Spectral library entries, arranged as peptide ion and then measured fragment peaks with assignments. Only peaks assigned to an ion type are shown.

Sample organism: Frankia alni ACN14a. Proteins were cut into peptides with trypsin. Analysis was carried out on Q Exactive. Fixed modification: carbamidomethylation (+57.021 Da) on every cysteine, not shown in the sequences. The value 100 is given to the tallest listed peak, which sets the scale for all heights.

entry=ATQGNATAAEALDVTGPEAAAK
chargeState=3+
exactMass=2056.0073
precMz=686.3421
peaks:
[147.113,10] y1,
[155.081,11] b2-H2O,
[157.134,7] int AL-CO,
[173.092,11] b2,
[185.128,8] int AL,
[201.087,21] int AE,
[201.123,7] y2-NH3,
[218.150,9] y2,
[227.103,8] int PE,
[229.118,11] int LD,
[272.124,12] int AAE,
[283.141,7] b3-H2O,
[284.123,8] b3-NH3,
[289.187,14] y3,
[298.139,15] int PEA,
[300.157,14] int ALD,
[355.161,10] int GPEA,
[358.171,6] b4,
[360.224,14] y4,
[369.178,6] int PEAA,
[472.215,8] b5,
[525.241,7] b6-H2O,
[526.228,10] b6-NH3,
[543.249,9] b6,
[586.317,32] y6,
[626.289,10] b7-H2O,
[627.272,7] b7-NH3,
[643.341,95] y7,
[697.327,16] b8-H2O,
[698.317,12] b8-NH3,
[715.336,11] b8,
[744.389,100] y8,
[768.358,8] b9-H2O,
[769.351,10] b9-NH3,
[786.375,13] b9,
[843.456,32] y9,
[897.411,13] b10-H2O,
[915.416,23] b10,
[958.484,58] y10,
[968.444,10] b11-H2O,
[969.433,9] b11-NH3,
[986.454,16] b11,
[1071.573,16] y11,
[1142.611,7] y12,
[1214.571,8] b13
Reliability: confident

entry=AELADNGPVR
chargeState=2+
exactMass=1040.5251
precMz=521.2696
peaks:
[84.045,2] immonium E-H2O,
[86.097,94] immonium L/I,
[102.055,11] immonium E,
[158.092,2] y1-NH3,
[173.092,67] a2,
[175.119,33] y1,
[201.087,100] b2,
[286.176,3] a3,
[296.161,2] b3-H2O,
[300.155,3] int LAD,
[314.171,20] b3,
[354.214,2] y3-NH3,
[371.243,8] y3,
[421.229,4] y8 2+,
[428.261,18] y4,
[525.281,2] y5-NH3,
[542.305,44] y5,
[640.310,5] y6-NH3,
[657.330,58] y6,
[710.355,2] y7-H2O,
[711.340,6] y7-NH3,
[728.370,80] y7,
[824.426,2] y8-NH3,
[841.454,53] y8,
[952.479,2] y9-H2O
Reliability: confident